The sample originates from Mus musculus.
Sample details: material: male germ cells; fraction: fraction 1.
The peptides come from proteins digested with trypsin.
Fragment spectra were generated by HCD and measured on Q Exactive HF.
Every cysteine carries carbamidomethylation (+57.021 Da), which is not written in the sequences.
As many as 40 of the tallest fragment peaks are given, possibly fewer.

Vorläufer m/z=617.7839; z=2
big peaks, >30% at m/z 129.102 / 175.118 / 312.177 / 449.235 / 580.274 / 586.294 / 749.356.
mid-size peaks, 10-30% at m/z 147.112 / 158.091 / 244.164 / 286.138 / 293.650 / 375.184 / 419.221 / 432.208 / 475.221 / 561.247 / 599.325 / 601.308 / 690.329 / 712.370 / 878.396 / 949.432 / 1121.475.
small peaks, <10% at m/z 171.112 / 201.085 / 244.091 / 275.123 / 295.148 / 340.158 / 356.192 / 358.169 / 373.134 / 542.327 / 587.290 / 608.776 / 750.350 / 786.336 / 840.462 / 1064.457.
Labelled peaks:
  175.12 y1 +R
  312.18 y2 +H
  449.24 y3 +H
  586.29 y4 +H
  749.36 y5 +Y
  375.18 y5^2
  878.40 y6 +E
  949.43 y7 +A
  475.22 y7^2
  1064.46 y8 +D
  1121.48 y9 +G
  561.25 y9^2
  171.11 b2 +LG
  286.14 b3 +D
  786.34 b7
  158.09 y1-NH3
  295.15 y2-NH3
  432.21 y3-NH3
  608.78 precursor-H2O^2
  201.09 internal AE
  244.09 internal GDA
  275.12 internal HH
  373.13 internal GDAE
Top hit: LGDAEYHHHR
How sure: confident
Formula: C53H75N19O16
Calculated mass: 1233.5639 Da
Matched intensity: 63%
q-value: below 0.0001
Protein match: Protein Jade-3 (Jade3, Q6IE82)
Residues: 372-381
Protein's organism: Mus musculus
Observed mass: 1233.553 Da
Stretches of unproven order: none